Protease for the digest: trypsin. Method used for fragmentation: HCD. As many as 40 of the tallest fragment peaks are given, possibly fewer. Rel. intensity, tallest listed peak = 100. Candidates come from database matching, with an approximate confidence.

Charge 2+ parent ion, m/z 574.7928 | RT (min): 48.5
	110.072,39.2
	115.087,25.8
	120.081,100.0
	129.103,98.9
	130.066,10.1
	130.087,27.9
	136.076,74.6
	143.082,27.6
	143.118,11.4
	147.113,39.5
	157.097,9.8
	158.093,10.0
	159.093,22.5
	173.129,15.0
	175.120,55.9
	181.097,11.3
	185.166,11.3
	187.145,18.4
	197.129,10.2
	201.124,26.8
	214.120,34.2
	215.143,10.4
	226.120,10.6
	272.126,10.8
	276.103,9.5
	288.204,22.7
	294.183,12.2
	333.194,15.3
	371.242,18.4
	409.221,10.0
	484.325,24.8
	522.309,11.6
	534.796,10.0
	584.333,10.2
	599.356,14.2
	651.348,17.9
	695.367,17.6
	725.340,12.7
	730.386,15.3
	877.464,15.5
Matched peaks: 115.087 = a2 | 120.081 = imm F | 143.082 = b2 | 158.093 = y1-NH3 | 175.120 = y1 | 272.126 = b3 | 371.242 = y3 | 484.325 = y4 | 599.356 = y5 | 877.464 = y7
Likeliest peptide: AAEFMDIPVR
Match confidence: almost certain, 99%
Modifications: none
Chemical formula: C51H81N13O15S
Precursor mass error: +1.3 ppm
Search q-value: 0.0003
Neutral mass: 1147.571 Da
Order not shown by the fragments: F4-M5, P8-V9